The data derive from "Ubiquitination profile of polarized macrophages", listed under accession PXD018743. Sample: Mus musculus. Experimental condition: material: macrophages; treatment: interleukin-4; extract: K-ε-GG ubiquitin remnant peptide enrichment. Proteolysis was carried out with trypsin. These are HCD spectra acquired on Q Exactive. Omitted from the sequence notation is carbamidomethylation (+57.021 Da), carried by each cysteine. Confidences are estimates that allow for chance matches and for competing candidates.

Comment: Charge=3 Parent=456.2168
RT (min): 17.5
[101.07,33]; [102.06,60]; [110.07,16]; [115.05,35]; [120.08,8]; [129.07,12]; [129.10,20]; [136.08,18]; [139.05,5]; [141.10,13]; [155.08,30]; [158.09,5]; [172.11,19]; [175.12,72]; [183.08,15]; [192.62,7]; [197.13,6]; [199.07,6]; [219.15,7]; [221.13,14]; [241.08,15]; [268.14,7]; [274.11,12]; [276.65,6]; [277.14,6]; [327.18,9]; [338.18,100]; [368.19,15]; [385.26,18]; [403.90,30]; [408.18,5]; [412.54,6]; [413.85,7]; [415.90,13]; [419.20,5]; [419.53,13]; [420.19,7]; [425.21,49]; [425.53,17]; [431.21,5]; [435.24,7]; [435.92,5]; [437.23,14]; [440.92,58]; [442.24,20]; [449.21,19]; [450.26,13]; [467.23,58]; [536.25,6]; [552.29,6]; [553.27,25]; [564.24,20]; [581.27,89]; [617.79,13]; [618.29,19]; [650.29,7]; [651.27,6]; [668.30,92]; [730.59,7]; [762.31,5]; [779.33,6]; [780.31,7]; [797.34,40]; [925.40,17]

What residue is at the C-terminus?
Arginine (R).

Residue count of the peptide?
10 residues long.

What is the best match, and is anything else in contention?
QAK[+114.0429]QESNEYR (confident, 99%)

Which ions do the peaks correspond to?
y(1) 175.12 | y(2) 338.18 | y(3) 467.23 | y(4) 581.27 | y(5) 668.30 | y(6) 797.34 | y(7) 925.40 | b(3) 442.24 | y(1)-NH3 158.09 | y(3)-H2O 449.21 | y(4)-NH3 564.24 | y(5)-H2O 650.29 | y(5)-NH3 651.27 | y(6)-H2O 779.33 | y(6)-NH3 780.31 | b(2)-NH3 183.08 | b(3)-NH3 425.21 | b(4)-H2O 552.29 | b(4)-NH3 553.27 | b(4)-H2O²⁺ 276.65 | b(4)-NH3²⁺ 277.14 | a(1) 101.07 | a(2) 172.11 | immonium E 102.06 | immonium Y 136.08

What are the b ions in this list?
b3.